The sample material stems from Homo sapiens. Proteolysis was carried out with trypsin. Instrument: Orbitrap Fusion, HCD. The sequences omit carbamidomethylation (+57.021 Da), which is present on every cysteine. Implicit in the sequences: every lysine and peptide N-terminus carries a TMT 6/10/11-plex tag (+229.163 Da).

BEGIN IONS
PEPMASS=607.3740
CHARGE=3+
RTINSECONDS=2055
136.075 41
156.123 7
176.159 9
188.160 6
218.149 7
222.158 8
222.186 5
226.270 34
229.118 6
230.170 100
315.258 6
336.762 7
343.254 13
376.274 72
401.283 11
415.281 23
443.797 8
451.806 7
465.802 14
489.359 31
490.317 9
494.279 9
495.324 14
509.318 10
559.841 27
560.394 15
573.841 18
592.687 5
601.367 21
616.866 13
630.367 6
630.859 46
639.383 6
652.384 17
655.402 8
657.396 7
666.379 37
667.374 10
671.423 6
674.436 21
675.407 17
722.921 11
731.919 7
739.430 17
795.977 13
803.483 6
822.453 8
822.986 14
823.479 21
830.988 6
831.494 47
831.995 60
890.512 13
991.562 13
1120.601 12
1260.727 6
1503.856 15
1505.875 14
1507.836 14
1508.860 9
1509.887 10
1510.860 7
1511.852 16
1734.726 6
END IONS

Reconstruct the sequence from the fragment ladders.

Converting the precursor at m/z 607.3740 (3+) to neutral mass gives 1819.100 Da.

Stepping through the y ions from the C-terminus, beginning from water plus a proton (19.018):
y1 376.274: +357.256 = K(+229.16)
y2 489.359: +113.085 = L/I
y3 560.394: +71.035 = A
y4 674.436: +114.042 = N
y5 803.483: +129.047 = E
y6 890.512: +87.029 = S
y7 991.562: +101.050 = T
y8 1120.601: +129.039 = E
From: last y ion; to: whole peptide (MH+); difference: 699.51 = a gap consistent with K(+229.16) + L/I, after taking off the terminal +229.16

With a proton (1.007) as the starting point, the b ladder from the N-terminus reads:
b1 343.254: +342.247 = L/I with the terminal +229.16
b? 1260.727: +917.473 = unidentified residues
Gap between the last b ion and the whole peptide (MH+, less water): 541.37 = unidentified residues

From b 343.254, y 1120.601 and the neutral mass: 357.26 = K(+229.16)

The matching sequence is LKETSENALK, which has a calculated mass of 1819.102 Da. These steps cannot tell L from I.

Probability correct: 0.99
Fragment ions: {"whole tag": 230.17, "a1": 315.26, "b1": 343.25, "y1": 376.27, "b3 2+": 415.28, "b4 2+": 465.80, "y2": 489.36, "b5 2+": 509.32, "y3": 560.39, "b6 2+": 573.84, "parent-H2O 3+": 601.37, "b7 2+": 630.86, "b8 2+": 666.38, "y4": 674.44, "b9 2+": 722.92, "y9 2+": 739.43, "y5": 803.48, "y6": 890.51, "y7": 991.56, "y8": 1120.60, "b7": 1260.73}